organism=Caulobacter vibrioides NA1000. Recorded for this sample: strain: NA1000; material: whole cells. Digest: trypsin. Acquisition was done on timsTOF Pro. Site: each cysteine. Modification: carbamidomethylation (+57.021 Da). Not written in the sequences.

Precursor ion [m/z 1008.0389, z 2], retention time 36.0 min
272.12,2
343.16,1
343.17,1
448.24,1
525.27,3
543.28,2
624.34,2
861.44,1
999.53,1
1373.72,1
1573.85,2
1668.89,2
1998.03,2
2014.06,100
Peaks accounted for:
  448.24 y4
  1373.72 y13
  1573.85 y15 +TV
  272.12 b3 +DGV
  343.16 b4 +A
  543.28 b6 +VT
  1668.89 b17
  525.27 b6-H2O
  624.34 b7-H2O
  999.53 parent-NH3++
Peptide call: DGVAVTVEAGGKIEQLTAEK 90%
Explained intensity: 14%
Cleavages seen: 7 of 19
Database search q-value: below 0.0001
From protein: Dihydrolipoyl dehydrogenase (CCNA_01805, A0A0H3C955)
Protein positions: 250-269
Measured neutral mass: 2014.063 Da
Order taken from the database: D1-V3, E8-L16, A18-K20